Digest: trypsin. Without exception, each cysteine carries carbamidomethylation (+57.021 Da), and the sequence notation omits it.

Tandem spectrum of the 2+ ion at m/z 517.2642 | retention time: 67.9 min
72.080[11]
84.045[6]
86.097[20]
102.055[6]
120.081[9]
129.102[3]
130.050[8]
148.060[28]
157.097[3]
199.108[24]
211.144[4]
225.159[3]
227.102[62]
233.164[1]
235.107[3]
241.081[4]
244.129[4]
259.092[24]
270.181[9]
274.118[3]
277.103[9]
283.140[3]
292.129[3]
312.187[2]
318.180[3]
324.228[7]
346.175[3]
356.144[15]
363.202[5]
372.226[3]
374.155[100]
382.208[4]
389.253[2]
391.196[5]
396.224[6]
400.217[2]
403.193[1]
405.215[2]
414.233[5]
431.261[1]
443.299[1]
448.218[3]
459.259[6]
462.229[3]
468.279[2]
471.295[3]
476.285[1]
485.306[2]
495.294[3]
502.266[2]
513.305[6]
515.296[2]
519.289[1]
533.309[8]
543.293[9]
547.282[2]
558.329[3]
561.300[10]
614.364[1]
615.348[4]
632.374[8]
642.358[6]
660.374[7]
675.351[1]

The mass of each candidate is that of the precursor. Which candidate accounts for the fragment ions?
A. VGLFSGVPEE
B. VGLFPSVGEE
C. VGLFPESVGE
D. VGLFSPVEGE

Option A.

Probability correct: 99%
Marked peaks: y3 (374.155), PE internal (227.102), y1 (148.060), y2-H2O (259.092), PE-CO internal (199.108), imm L/I (86.097), y3-H2O (356.144), imm V (72.080), b6 (561.300), y2 (277.103), b6-H2O (543.293), b3 (270.181), imm F (120.081), y1-H2O (130.050), a6 (533.309), a7 (632.374), b7 (660.374), imm E (102.055), imm E-H2O (84.045), b7-H2O (642.358), FSGV internal (391.196), SGV internal (244.129), FSG internal (292.129), FS internal (235.107), GLF internal (318.180), b2 (157.097), FSG-H2O internal (274.118), a2 (129.102), GLFS internal (405.215)